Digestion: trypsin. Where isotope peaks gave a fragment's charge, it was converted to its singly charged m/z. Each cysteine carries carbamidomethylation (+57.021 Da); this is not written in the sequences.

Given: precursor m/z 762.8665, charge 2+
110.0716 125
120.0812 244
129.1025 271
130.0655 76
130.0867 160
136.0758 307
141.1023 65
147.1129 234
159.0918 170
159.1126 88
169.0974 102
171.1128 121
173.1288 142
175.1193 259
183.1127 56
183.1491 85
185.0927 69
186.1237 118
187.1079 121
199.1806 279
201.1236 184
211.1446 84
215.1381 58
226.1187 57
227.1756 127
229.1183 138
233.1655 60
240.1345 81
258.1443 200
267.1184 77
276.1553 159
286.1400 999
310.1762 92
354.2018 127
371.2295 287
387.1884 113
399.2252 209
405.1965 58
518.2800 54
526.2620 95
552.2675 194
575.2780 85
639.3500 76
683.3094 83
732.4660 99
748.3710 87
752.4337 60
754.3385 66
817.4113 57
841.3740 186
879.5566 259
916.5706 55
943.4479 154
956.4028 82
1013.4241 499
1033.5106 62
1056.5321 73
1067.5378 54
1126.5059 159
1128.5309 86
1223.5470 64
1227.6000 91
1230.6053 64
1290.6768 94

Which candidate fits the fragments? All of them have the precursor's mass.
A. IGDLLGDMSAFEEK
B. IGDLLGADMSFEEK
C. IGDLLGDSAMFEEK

Answer: C
How many b and y ions does each candidate match? 11 for A, 10 for B and 13 for C.

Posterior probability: 0.99
What each peak is: 120.0812 -> Imm-F | 129.1025 -> y1-H2O | 130.0867 -> y1-NH3 | 147.1129 -> y1 | 171.1128 -> b2 | 199.1806 -> int(LL-CO) | 201.1236 -> int(DL-CO) | 227.1756 -> int(LL) | 229.1183 -> int(DL) | 258.1443 -> a3 | 276.1553 -> y2 | 286.1400 -> b3 | 371.2295 -> a4 | 387.1884 -> y3-H2O | 399.2252 -> b4 | 405.1965 -> y3 | 552.2675 -> y4 | 683.3094 -> y5 | 754.3385 -> y6 | 841.3740 -> y7 | 956.4028 -> y8 | 1013.4241 -> y9 | 1126.5059 -> y10